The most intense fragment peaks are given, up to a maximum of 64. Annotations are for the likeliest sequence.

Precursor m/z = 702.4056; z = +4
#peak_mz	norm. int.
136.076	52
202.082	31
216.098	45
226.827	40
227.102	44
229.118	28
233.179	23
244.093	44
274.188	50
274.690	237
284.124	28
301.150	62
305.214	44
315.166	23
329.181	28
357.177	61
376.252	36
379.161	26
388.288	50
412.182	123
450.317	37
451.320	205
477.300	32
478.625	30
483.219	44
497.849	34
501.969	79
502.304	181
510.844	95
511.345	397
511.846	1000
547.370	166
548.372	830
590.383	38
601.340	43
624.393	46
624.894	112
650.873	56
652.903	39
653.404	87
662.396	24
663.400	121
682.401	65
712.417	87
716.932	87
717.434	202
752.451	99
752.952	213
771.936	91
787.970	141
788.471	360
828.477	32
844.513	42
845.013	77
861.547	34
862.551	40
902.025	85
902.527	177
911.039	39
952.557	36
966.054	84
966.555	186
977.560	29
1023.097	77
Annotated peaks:
mz,ion
274.19,y2
712.42,y6
601.34,b5^2
650.87,b6^2
771.94,b8^2
828.48,b9^2
305.21,tag ion
Candidate peptides:
1) [+304.2071]-SFDDK[+304.2071]VLEIPQTLPMLPVR, probability 0.90
Modifications: a TMTpro tag on the N-terminus and a TMTpro tag on K5; Precursor mass error: -1.0 ppm; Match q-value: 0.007; Precursor neutral mass: 2805.593 Da

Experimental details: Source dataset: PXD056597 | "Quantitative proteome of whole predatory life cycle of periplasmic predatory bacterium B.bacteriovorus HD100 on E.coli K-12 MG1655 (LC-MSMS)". The sample under study is from Bdellovibrio bacteriovorus HD100. Recorded for this sample: strain: HD100 and K-12 MG1655; material: cell pellet; genotype: wild type; medium: Ca/HEPES buffer. Enzymatic digestion was performed using trypsin. Source instrument: Orbitrap Fusion Lumos.